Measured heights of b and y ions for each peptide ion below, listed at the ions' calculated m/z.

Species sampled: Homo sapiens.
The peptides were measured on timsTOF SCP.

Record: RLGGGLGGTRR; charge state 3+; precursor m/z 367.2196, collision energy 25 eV
245.148	20	y_4++
273.659	24	y_5++
327.214	15	b_3
358.712	27	y_7++
384.235	30	b_4
385.219	16	b_9++
387.222	23	y_8++
415.733	31	y_9++
432.268	9	y_3
441.257	100	b_5
463.270	21	b_10++
472.275	43	y_10++
489.289	16	y_4
546.311	24	y_5
554.341	11	b_6
611.362	10	b_7
659.395	19	y_6
668.384	25	b_8
769.432	11	b_9
773.438	12	y_8
830.459	14	y_9

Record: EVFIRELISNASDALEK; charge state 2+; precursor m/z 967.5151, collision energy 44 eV
276.155	100	y_2
460.277	53	y_4
575.304	66	y_5
645.372	74	b_5
662.336	74	y_6
733.373	9	y_7
934.448	60	y_9
1289.658	36	y_12
1474.754	30	b_13

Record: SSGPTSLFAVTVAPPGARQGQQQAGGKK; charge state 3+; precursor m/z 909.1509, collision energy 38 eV
460.288	61	y_5
517.225	60	b_6
630.309	48	b_7
754.408	40	y_15++
777.378	75	b_8
789.927	55	y_16++
839.461	100	y_17++
848.415	51	b_9
889.985	88	y_18++
939.519	68	y_19++
975.037	77	y_20++
1048.531	38	b_11
1048.572	88	y_21++
1148.630	21	y_23++
1218.636	40	b_13

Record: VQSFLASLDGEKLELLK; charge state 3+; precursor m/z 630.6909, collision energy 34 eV
228.134	12	b_2
260.197	70	y_2
373.281	33	y_3
575.319	49	b_5
615.408	24	y_5
622.858	51	y_11++
658.377	74	y_12++
714.919	75	y_13++
788.453	41	y_14++
831.969	100	y_15++
929.567	20	y_8
1044.594	47	y_9
1244.710	43	y_11
1315.747	18	y_12

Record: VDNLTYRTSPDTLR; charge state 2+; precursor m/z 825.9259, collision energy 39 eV
389.251	100	y_3
706.341	28	b_6
789.410	45	y_7
1050.521	59	b_9
1262.601	45	b_11

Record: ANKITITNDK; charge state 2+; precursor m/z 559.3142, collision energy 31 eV
262.140	20	y_2
314.182	28	b_3
376.183	28	y_3
427.266	38	b_4
477.230	64	y_4
528.314	20	b_5
590.314	28	y_5
641.398	7	b_6
691.362	100	y_6
742.446	27	b_7
804.446	53	y_7
932.541	20	y_8
971.516	11	b_9
1046.584	13	y_9